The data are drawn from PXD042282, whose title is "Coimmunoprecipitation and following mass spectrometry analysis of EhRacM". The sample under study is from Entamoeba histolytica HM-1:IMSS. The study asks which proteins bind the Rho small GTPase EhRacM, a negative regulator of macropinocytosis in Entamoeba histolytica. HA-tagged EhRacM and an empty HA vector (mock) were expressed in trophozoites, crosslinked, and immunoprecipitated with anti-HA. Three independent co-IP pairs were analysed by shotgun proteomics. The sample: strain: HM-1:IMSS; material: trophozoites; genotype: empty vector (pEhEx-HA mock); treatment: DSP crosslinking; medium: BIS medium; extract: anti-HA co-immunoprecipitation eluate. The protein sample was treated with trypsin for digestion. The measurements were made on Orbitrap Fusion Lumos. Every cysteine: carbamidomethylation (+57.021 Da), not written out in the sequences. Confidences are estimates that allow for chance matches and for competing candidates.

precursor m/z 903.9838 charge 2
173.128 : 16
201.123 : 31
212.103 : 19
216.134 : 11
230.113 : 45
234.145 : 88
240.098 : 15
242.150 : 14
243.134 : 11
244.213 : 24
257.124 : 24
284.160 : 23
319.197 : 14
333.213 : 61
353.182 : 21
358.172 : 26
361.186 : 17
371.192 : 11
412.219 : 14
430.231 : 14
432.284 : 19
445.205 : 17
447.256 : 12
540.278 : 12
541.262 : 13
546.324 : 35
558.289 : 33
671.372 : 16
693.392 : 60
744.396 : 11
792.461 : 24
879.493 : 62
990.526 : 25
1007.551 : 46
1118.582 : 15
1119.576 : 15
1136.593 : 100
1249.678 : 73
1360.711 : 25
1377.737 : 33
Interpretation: LSTQQLEQSVFNVVSK
Estimated confidence: 99%
Other possibilities: none in contention
PTMs: none
Error: +0.4 ppm
Bonds covered: 12 of 15
Protein match: AP-3 complex subunit delta (EHI_164810, C4M1X4)
Observed mass: 1805.953 Da
Order not shown by the fragments: L1-S2, T3-Q4, S15-K16
Identified fragments: [(173.128, "a2+"), (201.123, "b2+"), (212.103, "int(TQ-H2O)"), (216.134, "y2-H2O+"), (230.113, "int(TQ)"), (234.145, "y2+"), (242.150, "int(QL)"), (243.134, "int(LE)"), (257.124, "int(QQ)"), (284.160, "b3-H2O+"), (333.213, "y3+"), (353.182, "int(QLE-H2O)"), (358.172, "int(TQQ)"), (361.186, "int(VFN)"), (371.192, "int(QLE)"), (412.219, "b4-H2O+"), (430.231, "b4+"), (432.284, "y4+"), (445.205, "int(STQQ)"), (540.278, "b5-H2O+"), (541.262, "b5-NH3+"), (546.324, "y5+"), (558.289, "b5+"), (671.372, "b6+"), (693.392, "y6+"), (744.396, "y13-H2O++"), (792.461, "y7+"), (879.493, "y8+"), (990.526, "y9-NH3+"), (1007.551, "y9+"), (1118.582, "y10-H2O+"), (1119.576, "y10-NH3+"), (1136.593, "y10+"), (1249.678, "y11+"), (1360.711, "y12-NH3+"), (1377.737, "y12+")]